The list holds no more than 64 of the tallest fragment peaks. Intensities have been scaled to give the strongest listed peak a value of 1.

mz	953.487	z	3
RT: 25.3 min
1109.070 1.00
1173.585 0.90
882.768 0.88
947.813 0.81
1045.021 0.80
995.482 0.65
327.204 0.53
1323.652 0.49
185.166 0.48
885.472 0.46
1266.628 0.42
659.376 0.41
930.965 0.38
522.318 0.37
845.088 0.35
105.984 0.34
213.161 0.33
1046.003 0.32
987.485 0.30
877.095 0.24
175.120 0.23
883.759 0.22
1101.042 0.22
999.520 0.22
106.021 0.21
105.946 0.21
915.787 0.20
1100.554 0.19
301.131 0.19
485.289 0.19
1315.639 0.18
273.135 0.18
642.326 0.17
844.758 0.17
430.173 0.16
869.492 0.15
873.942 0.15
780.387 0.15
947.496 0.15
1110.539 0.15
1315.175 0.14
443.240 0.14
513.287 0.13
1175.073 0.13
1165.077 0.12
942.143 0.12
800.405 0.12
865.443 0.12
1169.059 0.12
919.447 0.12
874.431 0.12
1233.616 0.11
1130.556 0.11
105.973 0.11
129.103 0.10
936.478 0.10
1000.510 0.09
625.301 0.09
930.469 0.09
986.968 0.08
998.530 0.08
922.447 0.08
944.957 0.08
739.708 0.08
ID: LVNWEKVENFRQNAMNPEHPHIR (99%)
Mods: none | Elemental formula: C126H192N40O35S | Calculated mass: 2857.4194 Da | Protein: Pyruvate:ferredoxin oxidoreductase (poR, Q726T1) | Organism: Nitratidesulfovibrio vulgaris
Marked peaks:
1109.070 1.00 y18^2
1173.585 0.90 y19^2
882.768 0.88 y21^3
947.813 0.81 parent-NH3^3
1045.021 0.80 y17^2
995.482 0.65 y16^2
327.204 0.53 b3
1323.652 0.49 y21^2
185.166 0.48 a2
885.472 0.46 y7
1266.628 0.42 y20^2
659.376 0.41 y5
930.965 0.38 y15^2
522.318 0.37 y4
845.088 0.35 y20^3 M+1
105.984 0.34 unassigned
213.161 0.33 b2
1046.003 0.32 unassigned
987.485 0.30 b16^2
877.095 0.24 unassigned
175.120 0.23 y1
883.759 0.22 unassigned
1101.042 0.22 unassigned
999.520 0.22 y8
106.021 0.21 unassigned
105.946 0.21 unassigned
915.787 0.20 y22^3
1100.554 0.19 unassigned
301.131 0.19 int. NW
485.289 0.19 a4
1315.639 0.18 y11
273.135 0.18 int. NW-CO
642.326 0.17 b5
844.758 0.17 y20^3
430.173 0.16 int. NWE
869.492 0.15 b7
873.942 0.15 y14^2
780.387 0.15 unassigned
947.496 0.15 unassigned
1110.539 0.15 unassigned
1315.175 0.14 unassigned
443.240 0.14 y7^2
513.287 0.13 b4
1175.073 0.13 unassigned
1165.077 0.12 y19-NH3^2
942.143 0.12 unassigned
800.405 0.12 y13^2
865.443 0.12 unassigned
1169.059 0.12 b19^2
919.447 0.12 unassigned
874.431 0.12 unassigned
1233.616 0.11 unassigned
1130.556 0.11 y9
105.973 0.11 unassigned
129.103 0.10 unassigned
936.478 0.10 unassigned
1000.510 0.09 unassigned
625.301 0.09 b5-NH3
930.469 0.09 b15^2
986.968 0.08 y16-NH3^2
998.530 0.08 b8
922.447 0.08 y15-NH3^2
944.957 0.08 unassigned
739.708 0.08 unassigned

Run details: The study covers Nitratidesulfovibrio vulgaris str. Hildenborough and Methanococcus maripaludis S2. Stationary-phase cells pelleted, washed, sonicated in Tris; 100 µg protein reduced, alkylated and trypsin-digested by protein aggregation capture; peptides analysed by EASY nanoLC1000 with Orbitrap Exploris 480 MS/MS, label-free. Conditions of this sample: material: whole cells; medium: CCMA medium, anaerobic, 37 °C; time: stationary phase. The protease used was trypsin. The spectra come from Orbitrap Exploris 480, and fragmentation was by HCD.